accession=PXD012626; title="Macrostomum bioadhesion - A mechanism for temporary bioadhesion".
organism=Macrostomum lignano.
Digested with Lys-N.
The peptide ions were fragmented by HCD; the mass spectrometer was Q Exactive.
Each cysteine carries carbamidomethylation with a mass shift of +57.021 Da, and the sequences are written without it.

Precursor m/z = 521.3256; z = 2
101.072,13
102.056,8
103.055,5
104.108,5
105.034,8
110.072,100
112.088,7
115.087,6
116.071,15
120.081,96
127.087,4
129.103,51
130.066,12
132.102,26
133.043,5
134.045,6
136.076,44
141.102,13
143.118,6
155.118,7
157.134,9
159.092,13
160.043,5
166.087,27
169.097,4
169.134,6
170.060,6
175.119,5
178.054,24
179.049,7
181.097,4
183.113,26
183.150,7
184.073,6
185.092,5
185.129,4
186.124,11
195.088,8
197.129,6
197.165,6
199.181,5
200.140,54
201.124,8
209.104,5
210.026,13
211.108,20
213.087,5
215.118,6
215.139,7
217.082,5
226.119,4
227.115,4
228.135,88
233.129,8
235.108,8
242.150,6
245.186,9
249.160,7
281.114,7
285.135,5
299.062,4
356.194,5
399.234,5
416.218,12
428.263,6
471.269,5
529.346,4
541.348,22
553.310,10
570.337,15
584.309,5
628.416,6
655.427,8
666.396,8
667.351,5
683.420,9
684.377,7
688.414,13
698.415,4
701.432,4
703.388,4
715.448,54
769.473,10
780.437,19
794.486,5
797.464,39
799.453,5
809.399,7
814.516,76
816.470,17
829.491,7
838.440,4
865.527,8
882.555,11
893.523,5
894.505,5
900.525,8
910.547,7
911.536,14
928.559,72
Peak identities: y1 = 132.102; y2 = 245.186; y5 = 628.416; y6 = 715.448; y7 = 814.516; y8 = 928.559; b2 = 228.135; b5 = 570.337; b6 = 683.420; b7 = 797.464; b7++ = 399.234; b8 = 910.547; y6-NH3 = 698.415; y8-NH3 = 911.536; b2-NH3 = 211.108; b5-NH3 = 553.310; b6-NH3 = 666.396; b7-NH3 = 780.437; b8-NH3 = 893.523; a2 = 200.140; a6 = 655.427; a7 = 769.473; a8 = 882.555; int(SRLN) = 471.269; R-NH3 immonium = 112.088
Putative peptide: INVSRLNLL 99%
PTMs: none | Elemental formula: C46H84N14O13 | Backbone bonds with an ion: 8 of 8 | Specificity: one end was not made by the enzyme